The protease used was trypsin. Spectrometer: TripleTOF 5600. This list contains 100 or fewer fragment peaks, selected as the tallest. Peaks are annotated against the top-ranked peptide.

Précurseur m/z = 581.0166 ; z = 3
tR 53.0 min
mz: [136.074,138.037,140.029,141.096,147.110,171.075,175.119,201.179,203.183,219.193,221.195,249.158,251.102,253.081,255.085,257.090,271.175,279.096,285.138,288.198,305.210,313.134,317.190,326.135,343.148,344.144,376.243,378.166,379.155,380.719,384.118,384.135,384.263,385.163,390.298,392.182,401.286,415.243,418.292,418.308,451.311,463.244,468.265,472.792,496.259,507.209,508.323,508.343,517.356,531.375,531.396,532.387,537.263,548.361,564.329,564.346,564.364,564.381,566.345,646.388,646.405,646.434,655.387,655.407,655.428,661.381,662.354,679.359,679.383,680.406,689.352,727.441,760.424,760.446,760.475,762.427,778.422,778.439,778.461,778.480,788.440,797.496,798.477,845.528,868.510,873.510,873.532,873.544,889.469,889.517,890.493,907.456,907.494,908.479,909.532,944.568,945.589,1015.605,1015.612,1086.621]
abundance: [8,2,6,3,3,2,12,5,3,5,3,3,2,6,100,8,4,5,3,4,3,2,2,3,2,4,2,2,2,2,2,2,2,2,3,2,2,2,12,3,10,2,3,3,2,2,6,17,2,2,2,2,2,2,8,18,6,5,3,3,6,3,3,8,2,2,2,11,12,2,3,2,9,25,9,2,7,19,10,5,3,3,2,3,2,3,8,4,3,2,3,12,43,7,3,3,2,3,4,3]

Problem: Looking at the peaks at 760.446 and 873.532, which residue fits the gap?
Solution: With a residue mass of 113.084, leucine or isoleucine (L/I) matches the gap of 113.086.

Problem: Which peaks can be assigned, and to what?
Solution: y1 +K[iTRAQ8plex] at 451.31; y2 +G at 508.34; y3 +F at 655.41; y5 +AA at 797.50; y6 +A at 868.51; b1 +[iTRAQ8plex]-L at 418.29; b2 +I at 531.38; b3 +D at 646.41; b4 +N at 760.45; b5 +L at 873.53; b6 +A at 944.57; b7 +A at 1015.61; a1 at 390.30; intact tag at 305.21

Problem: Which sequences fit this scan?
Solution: [iTRAQ8plex]-LIDNLAAAFGK[iTRAQ8plex]
Certainty: near certain

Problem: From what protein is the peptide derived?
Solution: EH domain-containing protein (Ahy_B07g088716, A0A444YFA5), residues 493 to 503; the same sequence is also encoded elsewhere (other genes: 1).